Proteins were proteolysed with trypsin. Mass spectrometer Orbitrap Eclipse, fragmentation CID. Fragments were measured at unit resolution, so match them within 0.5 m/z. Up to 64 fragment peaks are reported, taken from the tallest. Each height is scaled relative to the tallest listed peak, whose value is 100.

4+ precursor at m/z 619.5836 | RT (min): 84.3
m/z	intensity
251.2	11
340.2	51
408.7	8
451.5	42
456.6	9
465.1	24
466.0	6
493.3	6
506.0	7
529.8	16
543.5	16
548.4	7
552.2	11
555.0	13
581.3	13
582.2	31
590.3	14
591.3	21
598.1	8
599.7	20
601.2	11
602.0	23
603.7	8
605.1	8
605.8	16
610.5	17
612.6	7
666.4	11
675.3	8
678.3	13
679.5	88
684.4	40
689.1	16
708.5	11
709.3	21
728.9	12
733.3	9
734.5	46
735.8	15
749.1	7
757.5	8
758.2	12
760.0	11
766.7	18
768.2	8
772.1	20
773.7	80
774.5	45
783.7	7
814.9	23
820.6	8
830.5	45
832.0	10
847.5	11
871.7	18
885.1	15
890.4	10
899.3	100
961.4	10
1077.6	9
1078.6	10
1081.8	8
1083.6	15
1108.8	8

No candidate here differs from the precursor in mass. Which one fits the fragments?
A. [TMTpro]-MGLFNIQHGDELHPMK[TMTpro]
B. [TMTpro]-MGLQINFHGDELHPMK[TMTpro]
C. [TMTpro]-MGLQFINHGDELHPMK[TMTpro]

[TMTpro]-MGLQINFHGDELHPMK[TMTpro], choice B.

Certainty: very strong, 99%
Fragment annotation: 451.5 [y_1] | 582.2 [y_2] | 679.5 [y_3] | 340.2 [y_3(2+)] | 684.4 [y_9(2+)] | 758.2 [y_10(2+)] | 506.0 [y_10(3+)] | 814.9 [y_11(2+)] | 871.7 [y_12(2+)] | 493.3 [b_2] | 734.5 [b_4] | 847.5 [b_5] | 961.4 [b_6] | 1108.8 [b_7] | 709.3 [b_10(2+)] | 773.7 [b_11(2+)] | 830.5 [b_12(2+)] | 899.3 [b_13(2+)] | 749.1 [y_10-H2O(2+)]